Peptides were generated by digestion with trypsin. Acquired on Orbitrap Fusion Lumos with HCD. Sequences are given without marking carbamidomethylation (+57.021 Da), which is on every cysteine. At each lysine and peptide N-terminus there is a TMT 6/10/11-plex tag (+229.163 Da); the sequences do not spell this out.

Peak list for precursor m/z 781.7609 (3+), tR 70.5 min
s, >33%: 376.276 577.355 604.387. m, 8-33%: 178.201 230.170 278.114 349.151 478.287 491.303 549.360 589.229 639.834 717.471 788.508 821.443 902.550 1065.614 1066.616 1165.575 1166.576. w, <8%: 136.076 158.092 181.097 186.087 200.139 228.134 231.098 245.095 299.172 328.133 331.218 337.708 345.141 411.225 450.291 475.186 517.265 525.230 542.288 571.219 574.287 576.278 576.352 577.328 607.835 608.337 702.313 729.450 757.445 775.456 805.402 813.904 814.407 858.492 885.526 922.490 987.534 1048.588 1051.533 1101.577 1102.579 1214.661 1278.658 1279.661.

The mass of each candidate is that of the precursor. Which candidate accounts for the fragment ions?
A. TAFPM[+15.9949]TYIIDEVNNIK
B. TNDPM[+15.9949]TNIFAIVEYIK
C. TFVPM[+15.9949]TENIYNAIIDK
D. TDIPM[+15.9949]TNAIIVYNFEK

C, i.e. TFVPM[+15.9949]TENIYNAIIDK. The matched b and y ions number 2 for A, 2 for B, 15 for C and 2 for D.

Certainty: very high, 99%
What each peak is:
y1 376.276
y2 491.303
y3 604.387
y4 717.471
y5 788.508
y6 902.550
y7 1065.614
b1 331.218
b2 478.287
b3 577.355
b5 821.443
b6 922.490
b7 1051.533
b8 1165.575
b9 1278.658
y6-NH3 885.526
y7-NH3 1048.588
b5-CH4SO 757.445
b6-CH4SO 858.492
b7-CH4SO 987.534
b8-CH4SO 1101.577
b9-CH4SO 1214.661
a2 450.291
a3 549.360
int. NA-CO 158.092
int. NA 186.087
int. NI-CO 200.139
int. NI 228.134
int. TE 231.098
int. PM[+15.9949] 245.095
int. YN 278.114
int. NAI 299.172
int. TEN 345.141
int. YNA 349.151
int. PM[+15.9949]TE 475.186
int. PM[+15.9949]TEN 589.229
int. PM[+15.9949]TENI 702.313
immonium Y 136.076
cleaved tag 230.170
y7 13C 1066.616
b8-CH4SO 13C 1102.579
b8 13C 1166.576
b9 13C 1279.661